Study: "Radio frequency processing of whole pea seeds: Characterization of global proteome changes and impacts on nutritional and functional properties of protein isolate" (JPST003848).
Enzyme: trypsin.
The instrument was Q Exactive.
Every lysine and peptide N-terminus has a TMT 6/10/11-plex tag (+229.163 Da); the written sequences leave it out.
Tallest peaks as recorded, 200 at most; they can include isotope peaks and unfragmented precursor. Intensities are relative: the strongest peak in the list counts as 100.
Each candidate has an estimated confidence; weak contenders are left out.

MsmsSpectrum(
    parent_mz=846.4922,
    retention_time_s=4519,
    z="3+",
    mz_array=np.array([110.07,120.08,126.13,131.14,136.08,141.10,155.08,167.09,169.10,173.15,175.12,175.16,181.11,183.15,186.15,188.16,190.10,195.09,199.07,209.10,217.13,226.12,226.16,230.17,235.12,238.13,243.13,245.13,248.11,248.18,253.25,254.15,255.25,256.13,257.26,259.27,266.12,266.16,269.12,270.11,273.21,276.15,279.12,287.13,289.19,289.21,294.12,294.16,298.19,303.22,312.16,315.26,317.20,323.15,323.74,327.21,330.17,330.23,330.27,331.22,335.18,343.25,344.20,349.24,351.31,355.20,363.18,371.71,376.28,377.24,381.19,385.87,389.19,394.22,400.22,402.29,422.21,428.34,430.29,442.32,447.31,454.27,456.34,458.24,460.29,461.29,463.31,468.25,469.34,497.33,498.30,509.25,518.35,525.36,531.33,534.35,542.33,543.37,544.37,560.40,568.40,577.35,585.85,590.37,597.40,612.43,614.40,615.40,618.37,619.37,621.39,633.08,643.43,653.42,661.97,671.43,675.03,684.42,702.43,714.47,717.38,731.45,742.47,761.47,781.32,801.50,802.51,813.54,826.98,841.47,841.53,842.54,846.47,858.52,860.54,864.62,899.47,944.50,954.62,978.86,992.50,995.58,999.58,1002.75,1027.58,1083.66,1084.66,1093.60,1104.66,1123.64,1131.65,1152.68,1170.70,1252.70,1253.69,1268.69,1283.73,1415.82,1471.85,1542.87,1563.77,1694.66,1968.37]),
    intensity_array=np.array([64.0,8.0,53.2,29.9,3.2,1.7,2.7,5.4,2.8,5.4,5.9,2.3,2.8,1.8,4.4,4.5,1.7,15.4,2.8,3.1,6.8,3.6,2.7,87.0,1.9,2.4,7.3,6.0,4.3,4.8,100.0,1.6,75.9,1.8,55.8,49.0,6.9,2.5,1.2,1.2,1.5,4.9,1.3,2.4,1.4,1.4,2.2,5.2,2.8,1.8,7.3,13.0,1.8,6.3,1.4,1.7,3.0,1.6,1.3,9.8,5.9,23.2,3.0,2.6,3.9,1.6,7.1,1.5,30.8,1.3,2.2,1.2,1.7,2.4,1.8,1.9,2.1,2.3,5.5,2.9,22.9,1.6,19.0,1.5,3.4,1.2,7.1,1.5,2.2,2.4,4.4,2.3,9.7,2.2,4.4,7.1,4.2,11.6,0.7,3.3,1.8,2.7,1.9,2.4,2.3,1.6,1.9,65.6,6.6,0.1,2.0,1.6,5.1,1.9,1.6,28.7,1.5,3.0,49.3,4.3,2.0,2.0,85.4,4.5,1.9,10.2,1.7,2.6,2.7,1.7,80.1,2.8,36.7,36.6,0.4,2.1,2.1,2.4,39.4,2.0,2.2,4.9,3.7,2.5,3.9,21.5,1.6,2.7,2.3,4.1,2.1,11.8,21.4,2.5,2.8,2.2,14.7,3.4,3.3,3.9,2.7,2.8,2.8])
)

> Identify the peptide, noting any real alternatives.
LLSQAVLESMIGAHGVSPAAK (almost certain)

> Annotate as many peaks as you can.
* 110.07 = imm(H)
* 126.13 = reporter
* 131.14 = reporter
* 141.10 = internal PA-CO
* 167.09 = internal HG-CO
* 169.10 = internal PA
* 181.11 = internal AH-CO
* 195.09 = internal HG
* 209.10 = internal AH
* 230.17 = whole tag
* 243.13 = internal LE
* 256.13 = internal SPA
* 266.12 = internal GAH
* 269.12 = internal SQA-H2O
* 287.13 = internal SQA
* 294.16 = internal HGV
* 312.16 = internal LES-H2O
* 315.26 = a1
* 323.15 = internal GAHG
* 330.17 = internal LES
* 343.25 = b1
* 355.20 = internal VSPA
* 376.28 = y1
* 381.19 = internal HGVS
* 389.19 = internal SMIG
* 400.22 = internal LSQA
* 428.34 = a2
* 430.29 = y2-NH3
* 447.31 = y2
* 456.34 = b2
* 498.30 = y8^2
* 518.35 = y3
* 525.36 = b3-H2O
* 543.37 = b3
* 544.37 = b3+i
* 615.40 = y4
* 643.43 = a4
* 653.42 = b4-H2O
* 671.43 = b4
* 684.42 = y5-H2O
* 702.43 = y5
* 714.47 = a5
* 742.47 = b5
* 801.50 = y6
* 802.51 = y6+i
* 813.54 = a6
* 841.53 = b6
* 842.54 = b6+i
* 858.52 = y7
* 954.62 = b7
* 995.58 = y8
* 1083.66 = b8
* 1084.66 = b8+i
* 1123.64 = y10
* 1152.68 = b9-H2O
* 1170.70 = b9
* 1283.73 = b10-H2O
* 1542.87 = b13

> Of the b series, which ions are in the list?
b1, b2, b3, b4, b5, b6, b7, b8, b9 and b13.

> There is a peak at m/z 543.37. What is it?
The ion observed at m/z 543.37 is b3. It represents the first 3 residues (LLS), charge 1+.